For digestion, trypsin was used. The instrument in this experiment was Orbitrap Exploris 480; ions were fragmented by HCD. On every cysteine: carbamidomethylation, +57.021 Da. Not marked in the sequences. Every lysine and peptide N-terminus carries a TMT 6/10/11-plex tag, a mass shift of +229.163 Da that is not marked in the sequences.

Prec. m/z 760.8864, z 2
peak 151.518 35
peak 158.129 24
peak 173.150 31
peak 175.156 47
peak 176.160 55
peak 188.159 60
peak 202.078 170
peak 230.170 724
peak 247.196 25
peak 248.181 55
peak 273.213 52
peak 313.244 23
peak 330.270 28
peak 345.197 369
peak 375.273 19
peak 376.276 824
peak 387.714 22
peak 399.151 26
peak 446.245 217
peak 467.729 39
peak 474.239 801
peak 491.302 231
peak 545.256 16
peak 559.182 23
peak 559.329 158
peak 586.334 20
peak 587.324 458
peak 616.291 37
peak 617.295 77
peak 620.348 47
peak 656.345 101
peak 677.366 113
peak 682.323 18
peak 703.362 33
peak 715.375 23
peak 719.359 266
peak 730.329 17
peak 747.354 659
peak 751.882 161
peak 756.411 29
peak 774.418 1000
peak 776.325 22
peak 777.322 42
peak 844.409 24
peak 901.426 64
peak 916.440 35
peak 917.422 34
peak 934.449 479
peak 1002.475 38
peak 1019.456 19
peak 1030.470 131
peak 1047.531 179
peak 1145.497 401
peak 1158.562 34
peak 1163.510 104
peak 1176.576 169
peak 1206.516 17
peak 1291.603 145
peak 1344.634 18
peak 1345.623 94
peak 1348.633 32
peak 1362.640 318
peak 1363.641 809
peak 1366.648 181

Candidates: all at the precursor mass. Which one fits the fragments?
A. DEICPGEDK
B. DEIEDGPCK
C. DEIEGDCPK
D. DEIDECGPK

Which one? A, DEICPGEDK.

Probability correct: 0.99
Marked peaks: 230.170 = tag ion, 345.197 = b1, 376.276 = y1, 387.714 = y5++, 399.151 = int. PGED, 446.245 = a2, 467.729 = y6++, 474.239 = b2, 491.302 = y2, 559.329 = a3, 587.324 = b3, 620.348 = y3, 677.366 = y4, 719.359 = a4, 747.354 = b4, 751.882 = parent-H2O++, 756.411 = y5-H2O, 774.418 = y5, 844.409 = b5, 901.426 = b6, 916.440 = y6-H2O, 917.422 = y6-NH3, 934.449 = y6, 1002.475 = a7, 1030.470 = b7, 1047.531 = y7, 1145.497 = b8, 1158.562 = y8-H2O, 1176.576 = y8